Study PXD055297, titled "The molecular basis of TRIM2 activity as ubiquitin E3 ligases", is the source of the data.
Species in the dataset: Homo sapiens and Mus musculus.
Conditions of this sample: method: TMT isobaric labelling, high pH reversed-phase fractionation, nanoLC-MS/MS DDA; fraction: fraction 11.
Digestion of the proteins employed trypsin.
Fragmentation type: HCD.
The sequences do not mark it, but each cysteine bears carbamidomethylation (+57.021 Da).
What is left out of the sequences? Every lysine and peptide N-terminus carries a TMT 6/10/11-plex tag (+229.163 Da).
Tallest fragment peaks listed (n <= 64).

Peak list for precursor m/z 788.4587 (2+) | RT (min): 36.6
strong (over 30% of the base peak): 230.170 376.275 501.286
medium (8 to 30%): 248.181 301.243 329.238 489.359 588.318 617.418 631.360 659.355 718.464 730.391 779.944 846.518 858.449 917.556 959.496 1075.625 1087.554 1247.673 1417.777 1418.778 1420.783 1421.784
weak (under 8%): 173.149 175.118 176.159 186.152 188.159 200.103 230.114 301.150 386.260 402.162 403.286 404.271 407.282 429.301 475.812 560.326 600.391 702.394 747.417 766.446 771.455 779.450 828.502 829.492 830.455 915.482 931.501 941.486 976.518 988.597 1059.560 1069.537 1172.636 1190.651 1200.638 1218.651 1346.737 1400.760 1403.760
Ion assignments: 376.275 is y1, 489.359 is y2, 617.418 is y3, 718.464 is y4, 846.518 is y5, 917.556 is y6, 988.597 is y7, 1075.625 is y8, 1190.651 is y9, 1247.673 is y10, 329.238 is b1, 386.260 is b2, 501.286 is b3, 588.318 is b4, 659.355 is b5, 730.391 is b6, 858.449 is b7, 959.496 is b8, 1087.554 is b9, 1200.638 is b10, 600.391 is y3-NH3, 829.492 is y5-NH3, 1172.636 is y9-H2O, 941.486 is b8-H2O, 1069.537 is b9-H2O, 301.243 is a1, 560.326 is a4, 631.360 is a5, 702.394 is a6, 830.455 is a7, 931.501 is a8, 1059.560 is a9, 779.450 is precursor-H2O^2+, 779.944 is precursor-NH3^2+, 200.103 is int AQ, 230.114 is int QT, 301.150 is int AQT, 230.170 is cleaved tag
Peptide: VGDSAAQTQLK
Posterior probability: 0.99
Alternatives: none
Precursor error: -0.3 ppm; Share of listed intensity explained: 78%; Cleavages seen: 10 of 10; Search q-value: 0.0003; Peptide ends: one end was not made by the enzyme